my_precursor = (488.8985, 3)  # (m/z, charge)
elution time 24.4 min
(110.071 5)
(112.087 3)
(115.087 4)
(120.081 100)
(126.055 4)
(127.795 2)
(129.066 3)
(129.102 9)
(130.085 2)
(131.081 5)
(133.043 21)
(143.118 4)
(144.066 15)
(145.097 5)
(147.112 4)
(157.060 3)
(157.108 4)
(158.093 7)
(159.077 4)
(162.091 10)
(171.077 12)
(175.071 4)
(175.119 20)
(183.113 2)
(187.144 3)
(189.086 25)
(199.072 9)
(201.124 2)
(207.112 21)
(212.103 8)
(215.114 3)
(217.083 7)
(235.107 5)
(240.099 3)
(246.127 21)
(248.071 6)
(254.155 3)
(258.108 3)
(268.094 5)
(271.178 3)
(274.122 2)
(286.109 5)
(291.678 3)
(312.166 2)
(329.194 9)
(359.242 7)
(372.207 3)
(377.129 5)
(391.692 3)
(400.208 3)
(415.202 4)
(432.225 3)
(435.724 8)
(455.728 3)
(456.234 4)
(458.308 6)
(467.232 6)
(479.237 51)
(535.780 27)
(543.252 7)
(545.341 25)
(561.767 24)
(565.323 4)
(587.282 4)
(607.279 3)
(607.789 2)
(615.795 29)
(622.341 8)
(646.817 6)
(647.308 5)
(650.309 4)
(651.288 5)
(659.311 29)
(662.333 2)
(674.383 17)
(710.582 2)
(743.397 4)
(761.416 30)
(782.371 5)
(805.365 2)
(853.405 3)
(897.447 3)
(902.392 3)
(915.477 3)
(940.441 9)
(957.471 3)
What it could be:
1) FSC(cam)ISAC(cam)GPRPGR (confidence 99%)
Mods: carbamidomethylation on C3 and carbamidomethylation on C7
Elemental formula: C60H97N21O18S2
Backbone bonds with an ion: 9 of 12
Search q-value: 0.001
Assigned peaks: 112.087 immonium R-NH3 | 120.081 immonium F | 131.081 internal SA-CO | 133.043 immonium C(cam) | 157.108 y_1-H2O | 158.093 y_1-NH3 | 159.077 internal SA | 175.119 y_1 | 183.113 internal IS-H2O | 201.124 internal IS | 207.112 a_2 | 215.114 y_2-NH3 | 235.107 b_2 | 246.127 internal C(cam)I-CO | 248.071 internal SC(cam) | 274.122 internal C(cam)I | 291.678 y_5^2+ | 312.166 y_3-NH3 | 329.194 y_3 | 377.129 b_3-H2O | 391.692 y_7-NH3^2+ | 400.208 y_7^2+ | 435.724 y_8^2+ | 479.237 y_9^2+ | 535.780 y_10^2+ | 565.323 y_5-NH3 | 607.279 y_11-NH3^2+ | 615.795 y_11^2+ | 622.341 y_6-NH3 | 650.309 y_12-H2O^2+ | 659.311 y_12^2+ | 782.371 y_7-NH3 | 853.405 y_8-NH3 | 940.441 y_9-NH3 | 957.471 y_9

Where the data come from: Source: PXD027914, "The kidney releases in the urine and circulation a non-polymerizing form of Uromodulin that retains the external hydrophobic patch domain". Taxonomy: Homo sapiens. Sample conditions: material: urine; method: Orbitrap Exploris 480, FAIMS 3 compensation voltages, 180 min gradient. Cleavage enzyme: trypsin. Fragment ions were generated by HCD.